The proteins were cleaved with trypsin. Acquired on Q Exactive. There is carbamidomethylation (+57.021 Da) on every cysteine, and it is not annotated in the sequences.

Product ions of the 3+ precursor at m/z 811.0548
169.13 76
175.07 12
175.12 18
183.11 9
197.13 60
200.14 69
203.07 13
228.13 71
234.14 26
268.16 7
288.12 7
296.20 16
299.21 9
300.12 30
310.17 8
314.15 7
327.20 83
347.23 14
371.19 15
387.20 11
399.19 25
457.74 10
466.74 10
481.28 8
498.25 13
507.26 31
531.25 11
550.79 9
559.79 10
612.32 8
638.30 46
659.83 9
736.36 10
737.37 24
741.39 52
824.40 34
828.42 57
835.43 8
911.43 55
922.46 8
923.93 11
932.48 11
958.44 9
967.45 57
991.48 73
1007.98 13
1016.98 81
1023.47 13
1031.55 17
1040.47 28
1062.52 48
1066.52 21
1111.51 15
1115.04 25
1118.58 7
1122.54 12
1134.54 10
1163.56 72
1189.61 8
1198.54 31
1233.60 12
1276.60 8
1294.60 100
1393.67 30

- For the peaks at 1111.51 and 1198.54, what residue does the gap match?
  It works out to 87.03, which fits serine (S) (residue mass 87.03).

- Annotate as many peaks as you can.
  y2: 234.14
y3: 347.23
y4: 507.26
y5: 638.30
y6: 737.37
y7: 824.40
y8: 911.43
y9: 1040.47
y10: 1111.51
y11: 1198.54
y16²⁺: 923.93
y17²⁺: 967.45
y18²⁺: 1016.98
y19²⁺: 1066.52
y20²⁺: 1115.04
b2: 203.07
b3: 300.12
b4: 399.19
b5: 498.25
b10: 1134.54
b11: 1233.60
y17-H2O²⁺: 958.44
y18-H2O²⁺: 1007.98
a2: 175.07
a4: 371.19
int. PV-CO: 169.13
int. PV: 197.13
int. SAE: 288.12
int. PVV: 296.20
int. RET: 387.20

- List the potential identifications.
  {"SDPVVSYRETVSAESSVMCLSK": "99%"}

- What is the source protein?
  Elongation factor 2 (A0A1S6JYU2), residues 531 to 552; the same sequence is also encoded elsewhere (other genes: 1).